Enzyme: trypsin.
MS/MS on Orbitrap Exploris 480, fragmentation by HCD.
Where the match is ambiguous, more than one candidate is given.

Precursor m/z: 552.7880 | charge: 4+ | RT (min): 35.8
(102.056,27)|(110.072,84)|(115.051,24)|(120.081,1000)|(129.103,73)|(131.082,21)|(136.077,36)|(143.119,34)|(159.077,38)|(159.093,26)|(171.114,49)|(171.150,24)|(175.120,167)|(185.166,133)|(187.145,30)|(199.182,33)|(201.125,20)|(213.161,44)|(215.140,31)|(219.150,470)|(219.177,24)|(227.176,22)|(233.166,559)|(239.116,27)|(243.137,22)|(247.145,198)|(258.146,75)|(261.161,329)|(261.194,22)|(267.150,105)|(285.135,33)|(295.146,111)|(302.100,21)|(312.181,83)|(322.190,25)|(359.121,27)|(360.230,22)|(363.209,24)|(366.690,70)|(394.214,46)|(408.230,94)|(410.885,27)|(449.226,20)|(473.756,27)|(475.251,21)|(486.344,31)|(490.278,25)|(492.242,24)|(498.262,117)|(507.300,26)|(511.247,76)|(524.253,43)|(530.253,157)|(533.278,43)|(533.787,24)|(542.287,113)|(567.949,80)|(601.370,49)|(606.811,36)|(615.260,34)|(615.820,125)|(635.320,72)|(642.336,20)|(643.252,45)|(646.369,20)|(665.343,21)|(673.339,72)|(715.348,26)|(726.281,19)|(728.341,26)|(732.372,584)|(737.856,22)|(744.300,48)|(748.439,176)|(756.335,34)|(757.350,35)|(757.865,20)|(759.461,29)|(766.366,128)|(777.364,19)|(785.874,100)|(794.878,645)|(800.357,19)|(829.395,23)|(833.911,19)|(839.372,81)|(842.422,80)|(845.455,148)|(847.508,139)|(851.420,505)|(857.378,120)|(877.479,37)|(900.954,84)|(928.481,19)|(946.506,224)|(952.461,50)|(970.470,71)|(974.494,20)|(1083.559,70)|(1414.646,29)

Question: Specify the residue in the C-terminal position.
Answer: Arginine, i.e. R.

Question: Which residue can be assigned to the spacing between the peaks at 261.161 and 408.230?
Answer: A difference of 147.069 is observed; it matches phenylalanine (F), residue mass 147.068.

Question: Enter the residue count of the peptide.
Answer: 18 amino acid residues.

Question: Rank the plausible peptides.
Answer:
  LFFVLGGEDFHTLPHWHR | confident, 99%

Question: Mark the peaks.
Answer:
175.120 y1
312.181 y2
498.262 y3
635.320 y4
732.372 y5
366.690 y5^2
845.455 y6
946.506 y7
473.756 y7^2
1083.559 y8
542.287 y8^2
615.820 y9^2
410.885 y9^3
673.339 y10^2
449.226 y10^3
737.856 y11^2
492.242 y11^3
766.366 y12^2
511.247 y12^3
794.878 y13^2
530.253 y13^3
851.420 y14^2
567.949 y14^3
900.954 y15^2
974.494 y16^2
261.161 b2
408.230 b3
507.300 b4
715.348 y5-NH3
533.278 y8-H2O^2
606.811 y9-H2O^2
785.874 y13-H2O^2
842.422 y14-H2O^2
233.166 a2
115.051 int(GG)
143.119 int(LG-CO)
171.114 int(LG)
185.166 int(VL-CO)
187.145 int(TL-CO)
213.161 int(VL)
215.140 int(TL)
219.150 int(FV-CO)
239.116 int(HT)
247.145 int(FV)
267.150 int(FF-CO)
285.135 int(FH)
295.146 int(FF)
302.100 int(GED)
359.121 int(GGED)
360.230 int(FVL)
394.214 int(FFV)
102.056 imm(E)
110.072 imm(H)
120.081 imm(F)
159.093 imm(W)
Probably co-isolated: SAVVFDVLVR/2 at m/z 552.83, with b2 159.077, b3 258.146, y4 486.344, y5 601.370, y6 748.439, y7 847.508